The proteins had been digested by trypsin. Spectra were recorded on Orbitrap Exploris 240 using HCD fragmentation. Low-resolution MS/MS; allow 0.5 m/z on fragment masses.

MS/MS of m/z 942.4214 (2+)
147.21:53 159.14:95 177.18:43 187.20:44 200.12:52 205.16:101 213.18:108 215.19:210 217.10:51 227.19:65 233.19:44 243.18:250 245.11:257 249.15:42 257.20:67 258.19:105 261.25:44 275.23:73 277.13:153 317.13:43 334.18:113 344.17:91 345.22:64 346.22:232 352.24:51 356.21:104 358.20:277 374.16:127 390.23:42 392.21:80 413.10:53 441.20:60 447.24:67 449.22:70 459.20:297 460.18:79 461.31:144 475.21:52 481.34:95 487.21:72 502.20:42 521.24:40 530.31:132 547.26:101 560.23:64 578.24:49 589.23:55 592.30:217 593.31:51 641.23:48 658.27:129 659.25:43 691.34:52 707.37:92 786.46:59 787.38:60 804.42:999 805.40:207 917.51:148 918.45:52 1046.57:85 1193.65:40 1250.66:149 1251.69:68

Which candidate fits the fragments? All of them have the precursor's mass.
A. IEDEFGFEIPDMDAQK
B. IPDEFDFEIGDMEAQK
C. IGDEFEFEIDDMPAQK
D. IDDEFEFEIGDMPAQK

Option: A; peptide: IEDEFGFEIPDMDAQK. Matched b and y ion counts: 16 for A, 4 for B, 9 for C and 4 for D.

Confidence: 99%
Annotation:
ion	m/z
y1	147.21
a2	215.19
b2	243.18
y2-H2O	257.20
y2-NH3	258.19
y2	275.23
y3	346.22
b3	358.20
a4 or y8++	459.20
y4	461.31
b4	487.21
y5	592.30
y5 isotope	593.31
b6	691.34
y6	707.37
y7-H2O	786.46
y7-NH3	787.38
y7	804.42
y7 isotope	805.40
y8	917.51
y8 isotope	918.45
y9	1046.57
y10	1193.65
y11	1250.66
y11 isotope	1251.69